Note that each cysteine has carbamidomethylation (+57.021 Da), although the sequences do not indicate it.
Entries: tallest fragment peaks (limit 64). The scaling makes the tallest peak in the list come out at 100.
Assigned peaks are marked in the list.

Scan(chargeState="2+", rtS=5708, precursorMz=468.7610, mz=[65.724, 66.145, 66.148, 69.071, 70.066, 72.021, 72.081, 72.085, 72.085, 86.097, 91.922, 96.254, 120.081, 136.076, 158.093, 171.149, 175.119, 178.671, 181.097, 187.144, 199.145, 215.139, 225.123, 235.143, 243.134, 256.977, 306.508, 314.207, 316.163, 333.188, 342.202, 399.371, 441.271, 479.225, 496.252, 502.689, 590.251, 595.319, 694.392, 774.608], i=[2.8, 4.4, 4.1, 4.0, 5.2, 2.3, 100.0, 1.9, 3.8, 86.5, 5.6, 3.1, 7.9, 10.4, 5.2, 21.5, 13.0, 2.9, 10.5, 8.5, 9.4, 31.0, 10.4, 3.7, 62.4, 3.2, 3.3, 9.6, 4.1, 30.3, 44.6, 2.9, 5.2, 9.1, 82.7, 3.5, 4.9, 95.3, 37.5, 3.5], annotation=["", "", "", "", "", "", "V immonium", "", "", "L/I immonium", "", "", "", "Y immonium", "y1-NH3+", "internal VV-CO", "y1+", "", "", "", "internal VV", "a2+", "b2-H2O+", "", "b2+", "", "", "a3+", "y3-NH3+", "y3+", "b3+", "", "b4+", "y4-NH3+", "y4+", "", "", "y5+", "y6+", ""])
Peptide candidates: {"[+27.9949]-TIVVYGTR": 0.85, "T[+27.9949]IVVYGTR": 0.05}
Modifications: formylation on the N-terminus
Chemical formula: C42H69N11O13
Calculated mass: 935.5076 Da
Error: -0.2 ppm
Intensity explained: 88%
Bond coverage: 5 of 7
Observed mass: 935.507 Da
Order taken from the database: T1-I2, G6-T7

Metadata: The digesting enzyme was trypsin. Peptides were fragmented with HCD and the spectra were recorded on Q Exactive.